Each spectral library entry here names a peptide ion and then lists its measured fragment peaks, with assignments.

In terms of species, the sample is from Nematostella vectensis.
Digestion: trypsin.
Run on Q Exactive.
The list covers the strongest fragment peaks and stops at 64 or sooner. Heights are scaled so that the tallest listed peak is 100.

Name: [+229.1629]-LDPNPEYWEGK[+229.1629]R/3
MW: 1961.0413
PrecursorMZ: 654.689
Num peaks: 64
101.0710 3
102.0550 2 imm E
110.0712 18
112.0869 4 imm R-NH3
120.0807 3
124.0866 5
136.0753 9 imm Y
158.1355 4
159.0911 9 imm W
167.0809 2
175.1183 20 y1
176.1591 8
183.1484 3
188.1590 5
199.1074 3
212.1019 5
227.1017 3
229.1177 2
229.1665 2
230.1693 48 intact tag
246.1548 3
248.1799 5
288.2022 4
315.2580 8 a1
329.2374 2
343.2530 13 b1
376.2744 14
386.2956 2
430.2843 6 a2
432.2448 2
458.2795 34 b2
473.3266 3
489.3585 4
523.3441 2
572.3688 3 y3-NH3
589.3964 11 y3
628.3746 5
669.3744 14 b4
701.4138 4 y4-NH3
719.3905 6
752.3878 2
843.4638 3
878.4800 6
887.4918 2 y5-NH3
902.4602 6
904.5165 3 y5
914.5050 3
947.5006 6
965.5118 6
1058.5298 2 b7
1067.5801 14 y6
1149.6305 5
1150.6287 17
1289.7507 2
1293.6749 16 y8
1307.7659 100
1346.6434 4
1347.6429 8
1407.7141 5 y9
1504.7673 46 y10
1619.7889 3 y11
1647.7831 2
1786.8998 3
1804.9136 17
Certainty: 99%